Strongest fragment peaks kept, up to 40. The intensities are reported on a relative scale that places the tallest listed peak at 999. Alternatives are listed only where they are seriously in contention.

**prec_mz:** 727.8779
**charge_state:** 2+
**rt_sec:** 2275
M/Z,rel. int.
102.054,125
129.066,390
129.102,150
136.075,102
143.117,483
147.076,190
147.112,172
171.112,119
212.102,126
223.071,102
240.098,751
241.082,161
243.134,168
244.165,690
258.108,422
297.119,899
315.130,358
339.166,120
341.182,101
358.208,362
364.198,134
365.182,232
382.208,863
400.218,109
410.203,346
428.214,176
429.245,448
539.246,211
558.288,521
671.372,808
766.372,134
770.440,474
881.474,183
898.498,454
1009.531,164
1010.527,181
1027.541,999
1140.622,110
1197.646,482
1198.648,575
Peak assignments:
y(1) +K 147.112
y(2) +P 244.165
y(3) +N 358.208
y(4) +A 429.245
y(5) +E 558.288
y(6) +L 671.372
y(7) +V 770.440
y(8) +Q 898.498
y(9) +E 1027.541
y(10) +I 1140.622
y(11) +G 1197.646
b(2) +EQ 258.108
b(3) +G 315.130
b(4) +I 428.214
y(1)-H2O 129.102
y(3)-NH3 341.182
y(8)-NH3 881.474
y(9)-H2O 1009.531
b(2)-H2O 240.098
b(2)-NH3 241.082
b(3)-H2O 297.119
b(4)-H2O 410.203
b(5)-H2O 539.246
b(7)-H2O 766.372
a(1) 102.054
a(4) 400.218
int. GI-CO 143.117
int. GI 171.112
int. NP 212.102
int. IE 243.134
y(9)-H2O isotope 1010.527
y(11) isotope 1198.648
Top candidate: EQGIEQVLEANPK [0.99]
Modified residues: none | Elemental formula: C62H103N17O23 | Error: -0.0 ppm | Intensity explained: 84% | Bonds covered: 11 of 12 | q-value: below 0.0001

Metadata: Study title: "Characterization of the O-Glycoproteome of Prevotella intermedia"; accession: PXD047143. The sample was prepared from Prevotella intermedia ATCC 25611 = DSM 20706. Experimental condition: strain: ATCC 25611. Protease used: trypsin. The spectra were recorded on Orbitrap Fusion Lumos.